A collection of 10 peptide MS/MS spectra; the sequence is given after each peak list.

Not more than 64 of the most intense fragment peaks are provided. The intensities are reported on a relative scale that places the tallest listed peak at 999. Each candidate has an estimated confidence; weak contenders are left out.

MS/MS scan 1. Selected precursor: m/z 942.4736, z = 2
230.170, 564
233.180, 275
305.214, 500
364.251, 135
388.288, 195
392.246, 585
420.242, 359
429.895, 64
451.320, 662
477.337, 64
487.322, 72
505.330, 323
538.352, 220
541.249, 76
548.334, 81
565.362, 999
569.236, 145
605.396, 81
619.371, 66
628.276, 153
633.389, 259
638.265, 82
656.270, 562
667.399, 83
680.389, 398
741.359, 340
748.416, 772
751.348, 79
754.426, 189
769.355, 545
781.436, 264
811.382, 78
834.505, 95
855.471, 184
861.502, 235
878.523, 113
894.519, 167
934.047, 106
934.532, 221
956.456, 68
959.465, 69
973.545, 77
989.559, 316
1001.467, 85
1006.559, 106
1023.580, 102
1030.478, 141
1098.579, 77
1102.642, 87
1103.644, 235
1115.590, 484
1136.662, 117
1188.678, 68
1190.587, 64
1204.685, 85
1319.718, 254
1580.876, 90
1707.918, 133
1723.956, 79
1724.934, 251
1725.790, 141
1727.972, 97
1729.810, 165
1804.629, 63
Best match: [+304.2071]-DC[+45.9877]SLPYTSESK[+304.2071]
ID confidence: probable, 90%
Protein match: Fibulin-1 (Fbln1, Q08879); Measured neutral mass: 1882.933 Da
Annotated peaks:
  451.320 y1
  392.246 a1
  656.270 b3
  769.355 b4
  305.214 whole tag
  1115.590 y7
  420.242 b1
  741.359 a4
  538.352 y2
  754.426 y4
  855.471 y5
  628.276 a3
  569.236 b2
  667.399 y3
  638.265 b3-H2O
  751.348 b4-H2O

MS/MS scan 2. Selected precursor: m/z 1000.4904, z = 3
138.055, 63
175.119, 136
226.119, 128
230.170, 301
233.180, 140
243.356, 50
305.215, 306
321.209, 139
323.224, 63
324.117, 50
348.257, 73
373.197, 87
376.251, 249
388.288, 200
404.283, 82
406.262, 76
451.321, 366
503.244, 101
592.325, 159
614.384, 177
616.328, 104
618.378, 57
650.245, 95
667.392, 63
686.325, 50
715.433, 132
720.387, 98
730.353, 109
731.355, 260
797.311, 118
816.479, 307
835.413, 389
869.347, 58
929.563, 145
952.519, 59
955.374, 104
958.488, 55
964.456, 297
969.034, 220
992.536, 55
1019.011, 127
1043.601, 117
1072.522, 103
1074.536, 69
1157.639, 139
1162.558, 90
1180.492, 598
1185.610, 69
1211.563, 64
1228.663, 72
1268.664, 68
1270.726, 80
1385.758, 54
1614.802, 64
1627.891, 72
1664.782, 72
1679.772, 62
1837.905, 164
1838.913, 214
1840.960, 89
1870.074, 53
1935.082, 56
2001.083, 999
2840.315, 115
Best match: [+304.2071]-ASEQDEPTPQK[+304.2071]PQSAFYYC[+45.9877]R
ID confidence: probable, 90%
Protein match: Ral GTPase-activating protein subunit alpha-1 (Ralgapa1, Q6GYP7); Measured neutral mass: 2998.449 Da
Annotated peaks:
  1180.492 y9
  835.413 b5
  305.215 whole tag
  964.456 b6
  376.251 b1
  1838.913 y12 13C
  1837.905 y12
  592.325 b3
  175.119 y1
  797.311 y5
  955.374 y7
  720.387 b4
  650.245 y4
  1162.558 b8
  348.257 a1
  324.117 y2

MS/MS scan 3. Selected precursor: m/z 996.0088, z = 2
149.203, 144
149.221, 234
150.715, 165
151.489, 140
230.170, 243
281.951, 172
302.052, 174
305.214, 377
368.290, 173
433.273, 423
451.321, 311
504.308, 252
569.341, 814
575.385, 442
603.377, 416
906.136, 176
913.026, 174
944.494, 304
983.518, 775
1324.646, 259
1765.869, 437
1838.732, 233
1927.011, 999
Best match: [TMTpro]-QAVM[Oxidation]EEPSTEPLSPR
ID confidence: probable, 90%
Bond coverage: 5 of 14; Protein match: WD repeat- and FYVE domain-containing protein 4 (Wdfy4, E9Q2M9); Measured neutral mass: 1990.003 Da
Annotated peaks:
  569.341 y5
  983.518 y9
  575.385 a3
  433.273 b1
  603.377 b3
  305.214 whole tag
  1324.646 y12-CH4SO
  504.308 b2

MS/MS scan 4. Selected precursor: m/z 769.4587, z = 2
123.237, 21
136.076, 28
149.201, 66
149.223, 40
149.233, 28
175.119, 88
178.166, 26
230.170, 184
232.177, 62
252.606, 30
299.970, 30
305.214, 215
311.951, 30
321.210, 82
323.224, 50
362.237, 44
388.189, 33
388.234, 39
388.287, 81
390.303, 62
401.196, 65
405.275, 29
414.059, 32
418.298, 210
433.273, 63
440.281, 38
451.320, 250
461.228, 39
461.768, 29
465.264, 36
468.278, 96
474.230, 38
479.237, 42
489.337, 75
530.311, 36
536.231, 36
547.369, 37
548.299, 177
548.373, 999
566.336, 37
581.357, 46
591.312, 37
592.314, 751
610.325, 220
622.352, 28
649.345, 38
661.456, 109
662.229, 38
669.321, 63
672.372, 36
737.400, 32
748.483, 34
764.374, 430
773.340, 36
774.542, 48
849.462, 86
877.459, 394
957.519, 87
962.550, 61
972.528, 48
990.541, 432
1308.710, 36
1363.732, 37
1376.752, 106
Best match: [TMTpro]-GADTDLLPK[TMTpro]
ID confidence: confident, 99%
Bond coverage: 8 of 8; Protein match: D-aminoacyl-tRNA deacylase 2 (Dtd2, Q8BHA3); Measured neutral mass: 1536.903 Da
Annotated peaks:
  548.373 y2
  990.541 b7
  764.374 b5
  877.459 b6
  451.320 y1
  305.214 whole tag
  548.299 b3
  661.456 y3
  849.462 a6
  433.273 b2
  962.550 a7
  972.528 b7-H2O
  774.542 y4
  362.237 b1
  649.345 b4
  405.275 a2

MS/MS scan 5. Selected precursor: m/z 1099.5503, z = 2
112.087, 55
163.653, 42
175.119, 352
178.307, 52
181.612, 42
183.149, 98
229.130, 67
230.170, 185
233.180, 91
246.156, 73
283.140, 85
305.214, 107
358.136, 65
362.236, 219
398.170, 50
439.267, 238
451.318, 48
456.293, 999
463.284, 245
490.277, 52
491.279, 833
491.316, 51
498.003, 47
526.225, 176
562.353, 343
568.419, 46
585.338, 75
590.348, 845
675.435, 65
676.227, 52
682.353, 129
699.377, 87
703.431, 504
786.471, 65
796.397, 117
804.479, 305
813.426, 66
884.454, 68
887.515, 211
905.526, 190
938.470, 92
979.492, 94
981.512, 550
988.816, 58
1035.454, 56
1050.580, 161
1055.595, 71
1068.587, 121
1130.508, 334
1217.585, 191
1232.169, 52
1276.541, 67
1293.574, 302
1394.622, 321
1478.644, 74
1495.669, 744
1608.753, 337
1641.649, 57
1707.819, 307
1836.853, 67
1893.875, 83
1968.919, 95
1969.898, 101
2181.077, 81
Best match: [+304.2071]-GEVITTYC[+45.9877]PANNEPIAR
ID confidence: probable, 90%
Protein match: Alpha-aminoadipic semialdehyde dehydrogenase (Aldh7a1, Q9DBF1); Measured neutral mass: 2197.086 Da
Annotated peaks:
  456.293 y4
  590.348 b3
  491.279 b2
  1495.669 y13
  981.512 y9
  703.431 b4
  175.119 y1
  562.353 a3
  1608.753 y14
  1130.508 y10
  1394.622 y12
  1707.819 y15
  804.479 b5
  1293.574 y11
  463.284 a2
  439.267 y4-NH3
  362.236 b1
  887.515 b6-H2O
  1217.585 b8
  905.526 b6
  526.225 int. PANNE
  1050.580 b7-H2O
  682.353 y6-NH3
  1068.587 b7
  796.397 y7-NH3
  305.214 whole tag
  699.377 y6
  283.140 int. PAN
  585.338 y5
  1478.644 y13-NH3
  246.156 y2
  884.454 y8
  229.130 y2-NH3
  1836.853 y16
  1276.541 y11-NH3
  813.426 y7
  675.435 a4
  786.471 b5-H2O
  358.136 int. NNE
  112.087 R-NH3 immonium

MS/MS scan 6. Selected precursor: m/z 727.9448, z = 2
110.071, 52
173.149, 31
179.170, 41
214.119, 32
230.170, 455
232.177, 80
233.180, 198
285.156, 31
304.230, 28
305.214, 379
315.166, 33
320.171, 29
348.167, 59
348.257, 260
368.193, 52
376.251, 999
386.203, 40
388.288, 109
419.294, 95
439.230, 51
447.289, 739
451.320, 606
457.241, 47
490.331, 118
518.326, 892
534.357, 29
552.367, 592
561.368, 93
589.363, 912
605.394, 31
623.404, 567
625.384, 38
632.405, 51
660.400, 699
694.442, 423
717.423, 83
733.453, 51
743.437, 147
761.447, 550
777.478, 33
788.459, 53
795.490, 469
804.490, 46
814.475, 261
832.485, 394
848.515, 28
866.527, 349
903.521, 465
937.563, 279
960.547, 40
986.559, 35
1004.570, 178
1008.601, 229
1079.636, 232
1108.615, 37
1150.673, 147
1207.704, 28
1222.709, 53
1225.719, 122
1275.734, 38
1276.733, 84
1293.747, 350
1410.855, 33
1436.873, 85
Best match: [TMTpro]-AAAAATAATK[TMTpro]
ID confidence: confident, 99%
Bond coverage: 9 of 9; Protein match: Very-long-chain (3R)-3-hydroxyacyl-CoA dehydratase 2 (Hacd2, Q9D3B1); Measured neutral mass: 1453.875 Da
Annotated peaks:
  376.251 b1
  589.363 b4
  518.326 b3
  447.289 b2
  660.400 b5
  451.320 y1
  552.367 y2
  623.404 y3
  761.447 b6
  795.490 y5
  903.521 b8
  694.442 y4
  832.485 b7
  305.214 whole tag
  866.527 y6
  937.563 y7
  814.475 b7-H2O
  348.257 a1
  1079.636 y9
  1008.601 y8
  1004.570 b9
  743.437 b6-H2O
  490.331 a3
  419.294 a2
  561.368 a4
  632.405 a5
  733.453 a6
  804.490 a7
  986.559 b9-H2O
  315.166 int. AAAT
  777.478 y5-H2O
  214.119 int. AAA
  605.394 y3-H2O
  285.156 int. AAAA
  534.357 y2-H2O
  848.515 y6-H2O

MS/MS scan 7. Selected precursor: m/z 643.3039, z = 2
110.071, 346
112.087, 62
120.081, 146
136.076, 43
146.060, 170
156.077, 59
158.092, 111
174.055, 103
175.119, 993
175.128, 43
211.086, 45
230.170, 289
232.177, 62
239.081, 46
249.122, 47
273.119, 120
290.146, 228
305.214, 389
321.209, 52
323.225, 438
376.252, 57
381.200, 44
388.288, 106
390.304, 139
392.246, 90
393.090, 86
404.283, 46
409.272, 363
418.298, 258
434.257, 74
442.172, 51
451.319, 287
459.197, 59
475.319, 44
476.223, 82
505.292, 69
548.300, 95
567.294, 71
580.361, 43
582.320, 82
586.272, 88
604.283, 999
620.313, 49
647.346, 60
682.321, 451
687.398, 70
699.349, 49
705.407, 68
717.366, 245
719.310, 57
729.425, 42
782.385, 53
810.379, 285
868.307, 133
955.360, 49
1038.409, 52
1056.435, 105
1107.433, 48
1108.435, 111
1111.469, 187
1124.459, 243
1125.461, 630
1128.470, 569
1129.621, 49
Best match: [+304.2071]-IC[+45.9877]DQWDR
ID confidence: probable, 90%
Protein match: Alpha-actinin-2 (Actn2, Q9JI91); Measured neutral mass: 1284.593 Da
Annotated peaks:
  604.283 y4
  175.119 y1
  682.321 b3
  305.214 whole tag
  810.379 b4
  418.298 b1
  290.146 y2
  390.304 a1
  868.307 y6
  273.119 y2-NH3
  158.092 y1-NH3
  586.272 y4-H2O
  393.090 int. C[+45.9877]DQ
  476.223 y3
  567.294 b2
  112.087 R-NH3 immonium
  459.197 y3-NH3
  719.310 y5
  782.385 a4

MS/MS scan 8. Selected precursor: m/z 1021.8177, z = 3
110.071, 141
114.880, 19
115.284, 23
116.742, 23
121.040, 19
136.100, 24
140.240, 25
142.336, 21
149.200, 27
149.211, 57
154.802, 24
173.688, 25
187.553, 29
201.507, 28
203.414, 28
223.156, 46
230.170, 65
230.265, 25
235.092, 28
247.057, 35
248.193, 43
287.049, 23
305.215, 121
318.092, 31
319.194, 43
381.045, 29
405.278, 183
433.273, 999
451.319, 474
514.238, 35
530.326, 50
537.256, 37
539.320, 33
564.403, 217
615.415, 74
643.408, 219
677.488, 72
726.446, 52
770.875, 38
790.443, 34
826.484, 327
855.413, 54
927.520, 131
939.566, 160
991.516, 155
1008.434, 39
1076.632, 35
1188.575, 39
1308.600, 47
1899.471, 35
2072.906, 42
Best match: [+304.2071]-QPIM[+15.9949]SNPC[+45.9877]ATNNGGC[+45.9877]SHLC[+45.9877]LIK[+304.2071]
ID confidence: probable, 90%
Protein match: Low-density lipoprotein receptor-related protein 2 (Lrp2, A2ARV4); Measured neutral mass: 3062.431 Da
Annotated peaks:
  433.273 b1
  451.319 y1
  826.484 y4
  643.408 b3
  564.403 y2
  405.278 a1
  939.566 y5
  991.516 b6
  110.071 H immonium
  927.520 b6-CH4SO
  305.215 whole tag
  615.415 a3
  677.488 y3
  726.446 b4-CH4SO
  530.326 b2
  1308.600 b9
  2072.906 y16
  770.875 y11²⁺
  1076.632 y6
  247.057 int. PC[+45.9877]
  790.443 b4
  318.092 int. PC[+45.9877]A

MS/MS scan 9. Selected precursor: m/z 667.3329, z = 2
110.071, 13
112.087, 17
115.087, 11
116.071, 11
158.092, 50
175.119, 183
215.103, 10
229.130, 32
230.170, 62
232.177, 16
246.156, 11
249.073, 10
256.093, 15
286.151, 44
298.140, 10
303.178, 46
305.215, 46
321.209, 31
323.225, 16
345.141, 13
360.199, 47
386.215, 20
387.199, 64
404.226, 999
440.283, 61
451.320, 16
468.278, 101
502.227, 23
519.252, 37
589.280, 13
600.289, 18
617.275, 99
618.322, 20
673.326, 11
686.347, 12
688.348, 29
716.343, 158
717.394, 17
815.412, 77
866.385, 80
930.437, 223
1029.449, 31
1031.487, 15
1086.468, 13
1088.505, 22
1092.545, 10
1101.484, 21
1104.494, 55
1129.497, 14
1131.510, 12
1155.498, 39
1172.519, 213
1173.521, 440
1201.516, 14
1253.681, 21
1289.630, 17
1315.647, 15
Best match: [+304.2071]-YC[+45.9877]VVDTGAR
ID confidence: probable, 90%
Protein match: Low-density lipoprotein receptor-related protein 2 (Lrp2, A2ARV4); Measured neutral mass: 1332.651 Da
Annotated peaks:
  404.226 y4
  930.437 b5
  175.119 y1
  716.343 b3
  468.278 b1
  617.275 b2
  866.385 y8
  815.412 b4
  387.199 y4-NH3
  440.283 a1
  158.092 y1-NH3
  303.178 y3
  305.215 whole tag
  286.151 y3-NH3
  519.252 y5
  229.130 y2-NH3
  688.348 a3
  502.227 y5-NH3
  1088.505 b7
  386.215 y4-H2O
  618.322 y6
  717.394 y7
  112.087 R-NH3 immonium
  1031.487 b6
  345.141 int. DTGA
  589.280 a2
  246.156 y2
  249.073 int. C[+45.9877]V
  215.103 int. VD

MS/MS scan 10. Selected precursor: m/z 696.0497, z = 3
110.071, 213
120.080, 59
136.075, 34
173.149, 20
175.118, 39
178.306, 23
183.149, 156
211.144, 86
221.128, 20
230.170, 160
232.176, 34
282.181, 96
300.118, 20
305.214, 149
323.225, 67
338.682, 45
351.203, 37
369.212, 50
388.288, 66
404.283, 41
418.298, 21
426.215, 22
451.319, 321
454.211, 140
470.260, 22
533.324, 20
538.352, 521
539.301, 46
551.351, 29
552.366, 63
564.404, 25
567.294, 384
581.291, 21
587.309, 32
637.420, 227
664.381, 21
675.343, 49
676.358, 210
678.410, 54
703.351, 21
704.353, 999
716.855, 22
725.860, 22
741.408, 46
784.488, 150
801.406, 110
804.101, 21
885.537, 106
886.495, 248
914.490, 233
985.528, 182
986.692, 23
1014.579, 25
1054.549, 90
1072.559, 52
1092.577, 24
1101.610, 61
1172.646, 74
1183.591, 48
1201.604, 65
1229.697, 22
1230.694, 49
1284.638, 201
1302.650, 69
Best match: [+304.2071]-C[+45.9877]LHPLASETFVSK[+304.2071]
ID confidence: probable, 90%
Protein match: Four and a half LIM domains protein 1 (Fhl1, P97447); Measured neutral mass: 2085.127 Da
Annotated peaks:
  704.353 b3
  538.352 y2
  567.294 b2
  451.319 y1
  886.495 a5
  914.490 b5
  637.420 y3
  110.071 H immonium
  676.358 a3
  1284.638 b9-H2O
  985.528 b6
  183.149 int. PL-CO
  784.488 y4
  305.214 whole tag
  454.211 b1
  801.406 b4
  885.537 y5
  282.181 int. PLA
  1054.549 b7-H2O
  211.144 int. PL
  1172.646 y8
  1302.650 b9
  1201.604 b8
  1101.610 y7
  120.080 F immonium
  1072.559 b7
  369.212 int. PLAS
  1183.591 b8-H2O
  539.301 a2
  1014.579 y6
  426.215 a1

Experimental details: Sample origin: Mus musculus. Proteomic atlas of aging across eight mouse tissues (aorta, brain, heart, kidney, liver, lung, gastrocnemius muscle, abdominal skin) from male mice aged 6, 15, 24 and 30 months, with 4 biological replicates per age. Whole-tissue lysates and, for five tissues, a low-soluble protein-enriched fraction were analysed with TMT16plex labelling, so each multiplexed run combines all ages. Peptides were generated by digestion with trypsin. Instrument: Orbitrap Fusion Lumos.